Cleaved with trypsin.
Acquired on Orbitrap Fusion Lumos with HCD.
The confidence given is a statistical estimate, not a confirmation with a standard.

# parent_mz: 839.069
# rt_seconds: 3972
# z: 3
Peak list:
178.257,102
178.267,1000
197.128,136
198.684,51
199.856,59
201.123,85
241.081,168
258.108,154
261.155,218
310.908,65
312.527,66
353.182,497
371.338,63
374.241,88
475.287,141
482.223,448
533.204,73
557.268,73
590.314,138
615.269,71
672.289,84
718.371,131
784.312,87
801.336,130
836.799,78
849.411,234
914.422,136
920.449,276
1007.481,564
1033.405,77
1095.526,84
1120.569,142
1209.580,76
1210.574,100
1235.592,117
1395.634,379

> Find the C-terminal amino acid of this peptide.
Lysine (K).

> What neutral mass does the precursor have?
Multiplying (m/z − 1.00728) by 3 gives a neutral mass of 2514.185 Da.

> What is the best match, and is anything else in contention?
(-17.03)-QLQELEDKQNADISAMQDTINK, probability 0.99

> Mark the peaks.
197.128 a2, 201.123 IS internal, 258.108 QE internal, 261.155 y2, 353.182 b3, 374.241 y3, 475.287 y4, 482.223 b4, 590.314 y5, 718.371 y6, 849.411 y7, 920.449 y8, 1007.481 y9, 1095.526 b9, 1120.569 y10, 1209.580 b10, 1210.574 b10 isotope, 1235.592 y11, 1395.634 b12

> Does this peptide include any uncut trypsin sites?
The chain stayed uncut after K8, which makes 1.

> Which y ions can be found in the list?
y2, y3, y4, y5, y6, y7, y8, y9, y10 and y11.

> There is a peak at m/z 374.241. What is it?
m/z 374.241 is due to y3, that is, the last 3 residues (INK), charge 1+.